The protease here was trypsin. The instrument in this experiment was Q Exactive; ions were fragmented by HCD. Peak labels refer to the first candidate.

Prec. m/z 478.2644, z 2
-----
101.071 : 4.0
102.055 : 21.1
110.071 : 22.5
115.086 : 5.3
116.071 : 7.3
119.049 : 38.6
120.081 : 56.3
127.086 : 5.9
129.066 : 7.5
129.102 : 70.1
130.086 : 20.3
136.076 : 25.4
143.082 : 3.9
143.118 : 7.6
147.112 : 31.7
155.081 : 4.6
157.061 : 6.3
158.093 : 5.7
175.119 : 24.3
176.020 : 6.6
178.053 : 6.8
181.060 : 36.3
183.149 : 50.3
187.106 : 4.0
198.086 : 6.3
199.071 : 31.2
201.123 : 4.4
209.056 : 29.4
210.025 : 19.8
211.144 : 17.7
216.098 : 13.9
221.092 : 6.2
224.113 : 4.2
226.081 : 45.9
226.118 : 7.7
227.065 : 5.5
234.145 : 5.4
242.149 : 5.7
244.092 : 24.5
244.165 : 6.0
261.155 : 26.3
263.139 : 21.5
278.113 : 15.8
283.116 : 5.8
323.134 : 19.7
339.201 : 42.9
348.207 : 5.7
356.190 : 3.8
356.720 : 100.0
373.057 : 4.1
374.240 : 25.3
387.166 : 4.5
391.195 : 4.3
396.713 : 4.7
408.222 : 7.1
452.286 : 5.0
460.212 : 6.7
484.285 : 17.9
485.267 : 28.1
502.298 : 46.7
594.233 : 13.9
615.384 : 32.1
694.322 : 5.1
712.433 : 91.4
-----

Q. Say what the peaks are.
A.
147.11 → y1
261.16 → y2
374.24 → y3
502.30 → y4
615.38 → y5
712.43 → y6
356.72 → y6²⁺
244.09 → b2
129.10 → y1-H2O
130.09 → y1-NH3
484.29 → y4-H2O
485.27 → y4-NH3
348.21 → y6-NH3²⁺
226.08 → b2-H2O
227.07 → b2-NH3
323.13 → b3-H2O
102.06 → a1
216.10 → a2
183.15 → internal PI-CO
211.14 → internal PI
242.15 → internal IQ
339.20 → internal PIQ
356.19 → internal QLN
452.29 → internal PIQL
101.07 → imm Q

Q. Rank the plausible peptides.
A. ENPIQLNK, 0.99

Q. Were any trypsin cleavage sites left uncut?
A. No.

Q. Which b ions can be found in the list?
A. b2.

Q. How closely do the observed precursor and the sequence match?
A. The theoretical m/z is 478.2640, which gives an error of +0.8 ppm.

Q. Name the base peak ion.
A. The peak at m/z 356.720 belongs to y6²⁺, i.e. the last 6 residues (PIQLNK), charge 2+.